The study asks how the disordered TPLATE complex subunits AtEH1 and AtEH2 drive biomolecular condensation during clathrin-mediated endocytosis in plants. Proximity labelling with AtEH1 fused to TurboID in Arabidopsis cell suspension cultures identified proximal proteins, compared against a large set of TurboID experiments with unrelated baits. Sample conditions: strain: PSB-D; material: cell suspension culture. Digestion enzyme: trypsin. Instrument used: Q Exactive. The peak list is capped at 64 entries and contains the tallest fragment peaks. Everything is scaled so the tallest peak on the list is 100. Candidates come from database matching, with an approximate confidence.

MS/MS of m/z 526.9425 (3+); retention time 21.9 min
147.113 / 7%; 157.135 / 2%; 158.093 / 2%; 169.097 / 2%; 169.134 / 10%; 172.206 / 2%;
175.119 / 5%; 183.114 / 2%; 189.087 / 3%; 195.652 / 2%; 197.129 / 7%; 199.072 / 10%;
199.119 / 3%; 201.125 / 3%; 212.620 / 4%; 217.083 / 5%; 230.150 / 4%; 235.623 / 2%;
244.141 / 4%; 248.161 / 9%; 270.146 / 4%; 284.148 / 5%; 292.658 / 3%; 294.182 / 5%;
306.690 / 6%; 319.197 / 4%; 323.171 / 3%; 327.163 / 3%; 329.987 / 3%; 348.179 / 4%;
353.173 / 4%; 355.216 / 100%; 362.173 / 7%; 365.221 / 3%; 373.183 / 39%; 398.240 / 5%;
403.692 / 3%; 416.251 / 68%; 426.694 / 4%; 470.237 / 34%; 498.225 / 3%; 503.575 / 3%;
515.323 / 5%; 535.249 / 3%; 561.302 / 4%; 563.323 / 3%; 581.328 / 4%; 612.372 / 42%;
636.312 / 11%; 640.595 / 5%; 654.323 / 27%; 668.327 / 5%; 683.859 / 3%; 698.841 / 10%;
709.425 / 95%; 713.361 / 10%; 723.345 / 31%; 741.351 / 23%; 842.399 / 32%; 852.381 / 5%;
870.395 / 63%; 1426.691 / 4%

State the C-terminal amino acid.
Lysine, symbol K.

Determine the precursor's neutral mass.
1577.806 Da, which is the difference m/z − 1.00728 multiplied by 3.

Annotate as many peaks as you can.
y1 +K	147.11
y2 +T	248.16
y3 +A	319.20
y4 +P	416.25
y5 +V	515.32
y6 +P	612.37
y6++	306.69
y7 +P	709.43
y7++	355.22
b2 +RS	244.14
b3 +E	373.18
b4 +P	470.24
b4++	235.62
b5++ +P	284.15
b6 +S	654.32
b7 +S	741.35
b8 +E	870.40
y2-H2O	230.15
y4-H2O	398.24
b6-H2O	636.31
b7-H2O	723.35
b7-H2O++	362.17
b8-H2O	852.38
b8-H2O++	426.69
a7	713.36
a8	842.40
int(PA)	169.10
int(PV-CO)	169.13
int(SE-CO)	189.09
int(PV)	197.13
int(SE-H2O)	199.07
int(SE)	217.08
int(PAT)	270.15
int(PPV)	294.18
int(PVPA)	365.22
int(PPVPAT)	563.32

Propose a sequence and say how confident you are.
RSEPPSSEPPVPATK
Estimated probability: 0.99
Could also be: none in contention